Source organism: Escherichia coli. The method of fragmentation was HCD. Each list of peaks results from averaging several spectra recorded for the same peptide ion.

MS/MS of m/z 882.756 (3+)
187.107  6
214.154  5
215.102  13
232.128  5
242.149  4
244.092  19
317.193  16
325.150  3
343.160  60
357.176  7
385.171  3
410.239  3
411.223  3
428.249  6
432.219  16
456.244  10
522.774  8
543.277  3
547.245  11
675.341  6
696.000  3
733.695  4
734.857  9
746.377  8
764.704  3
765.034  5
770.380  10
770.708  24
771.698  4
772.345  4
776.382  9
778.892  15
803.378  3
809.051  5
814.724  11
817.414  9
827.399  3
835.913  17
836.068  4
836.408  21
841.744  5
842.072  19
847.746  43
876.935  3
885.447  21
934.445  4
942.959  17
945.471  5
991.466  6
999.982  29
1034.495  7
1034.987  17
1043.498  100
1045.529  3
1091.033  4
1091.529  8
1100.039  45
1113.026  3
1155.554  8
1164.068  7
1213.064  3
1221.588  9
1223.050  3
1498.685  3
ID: VDQLSNDVNAM[+57.0215]RSDVQAAKDDAAR
Confidence: 0.85
Not ruled out: VDQLSNDVNAMRSD[+57.0215]VQAAKDDAAR (prob. 0.10)
The site of the modification is ambiguous.
Chemical formula: C105H176N36O42S; Calculated monoisotopic mass: 2645.2464 Da; Explained intensity: 26%; Bond coverage: 13 of 23; Residues whose order the peaks leave open: V1-D2, N6-D7, V8-D14, A22-R24
Assignments (best match): 317.193 [y3 +AAR], 432.219 [y4 +D], 547.245 [y5 +D], 675.341 [y6 +K], 746.377 [y7 +A], 817.414 [y8 +A], 945.471 [y9 +Q], 522.774 [y10^2 +V], 215.102 [b2 +VD], 343.160 [b3 +Q], 456.244 [b4 +L], 543.277 [b5 +S], 772.345 [b7 +ND], 325.150 [b3-H2O], 187.107 [a2], 428.249 [a4], 357.176 [internal DQL]